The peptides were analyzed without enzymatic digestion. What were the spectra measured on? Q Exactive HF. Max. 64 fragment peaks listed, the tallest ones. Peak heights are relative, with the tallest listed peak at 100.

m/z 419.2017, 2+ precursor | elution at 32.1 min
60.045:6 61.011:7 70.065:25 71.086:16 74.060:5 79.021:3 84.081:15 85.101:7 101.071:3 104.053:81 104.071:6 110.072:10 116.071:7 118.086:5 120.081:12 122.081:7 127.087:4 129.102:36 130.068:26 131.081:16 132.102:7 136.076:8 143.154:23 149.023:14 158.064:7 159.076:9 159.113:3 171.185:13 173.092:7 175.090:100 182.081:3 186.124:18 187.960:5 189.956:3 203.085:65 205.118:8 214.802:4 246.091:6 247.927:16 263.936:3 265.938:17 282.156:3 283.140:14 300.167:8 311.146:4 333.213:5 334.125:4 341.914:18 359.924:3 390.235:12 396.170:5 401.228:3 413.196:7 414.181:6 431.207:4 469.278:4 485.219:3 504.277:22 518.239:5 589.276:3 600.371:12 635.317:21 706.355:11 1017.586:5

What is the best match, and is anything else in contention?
{"MAMNGKSV": "99%"}

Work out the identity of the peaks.
m/z 175.09: a2
m/z 104.05: imm(M)
m/z 203.09: b2
m/z 504.28: y5
m/z 635.32: y6
m/z 186.12: GK internal
m/z 84.08: imm(K-NH3)
m/z 390.24: y4
m/z 706.36: y7
m/z 205.12: y2
m/z 300.17: NGK internal
m/z 60.05: imm(S)
m/z 246.09: MN internal
m/z 118.09: y1
m/z 333.21: y3
m/z 334.13: b3
m/z 431.21: MNGK internal

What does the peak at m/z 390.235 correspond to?
Identity of m/z 390.235: y4 - the last 4 residues (GKSV), charge 1+.

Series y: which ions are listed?
y1, y2, y3, y4, y5, y6 and y7.